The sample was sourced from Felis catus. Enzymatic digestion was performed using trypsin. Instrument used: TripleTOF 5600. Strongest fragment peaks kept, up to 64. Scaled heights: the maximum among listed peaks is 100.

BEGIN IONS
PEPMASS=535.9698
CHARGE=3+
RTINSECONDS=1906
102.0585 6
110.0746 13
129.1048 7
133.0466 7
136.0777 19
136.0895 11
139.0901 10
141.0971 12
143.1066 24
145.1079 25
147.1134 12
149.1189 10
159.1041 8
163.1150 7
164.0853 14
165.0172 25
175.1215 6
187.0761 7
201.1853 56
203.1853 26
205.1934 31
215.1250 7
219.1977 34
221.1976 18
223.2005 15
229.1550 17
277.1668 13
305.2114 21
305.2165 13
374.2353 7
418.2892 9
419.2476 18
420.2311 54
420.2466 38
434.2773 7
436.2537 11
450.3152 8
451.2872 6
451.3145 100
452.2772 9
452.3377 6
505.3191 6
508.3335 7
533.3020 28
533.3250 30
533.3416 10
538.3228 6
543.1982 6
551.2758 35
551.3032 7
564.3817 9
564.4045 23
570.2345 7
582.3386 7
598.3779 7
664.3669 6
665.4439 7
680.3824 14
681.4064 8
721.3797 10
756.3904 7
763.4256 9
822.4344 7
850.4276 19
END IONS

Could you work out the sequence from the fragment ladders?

Precursor: m/z 535.9698; charge: 3+; neutral mass: 1604.888 Da.

y ladder (C-terminus first), start = water + proton (19.018):
y1 451.3145: +432.2967 = K(+304.21)
y2 564.4045: +113.0900 = L/I
y3 665.4439: +101.0394 = T
Last y ion to MH+: 940.45 = a gap, not read here

b series read N-terminus first; origin at a proton (1.007):
b1 420.2466: +419.2393 = D with the terminal +304.21
b2 533.3250: +113.0784 = L/I
b3 680.3824: +147.0574 = F

Across the two ladders, b 680.3824 to the complement of y 665.4439: 261.08 = a gap that could be C(+57.02) + T, or M(+15.99) + N

Reading, N- to C-terminus: [iTRAQ8plex]-DLF{261.08}TLK[iTRAQ8plex] (unresolved stretches are given as masses). L is written for L/I.

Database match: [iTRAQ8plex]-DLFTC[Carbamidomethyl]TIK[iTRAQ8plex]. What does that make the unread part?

TC[Carbamidomethyl] weighs 261.078, for the gap of 261.08.
Peptide mass: 1604.906 Da (calculated).

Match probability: 98%
Assigned peaks: 451.3145 [y1] | 420.2466 [b1] | 533.3250 [b2] | 564.4045 [y2] | 305.2114 [whole tag] | 680.3824 [b3] | 763.4256 [b4-H2O] | 665.4439 [y3] | 505.3191 [a2]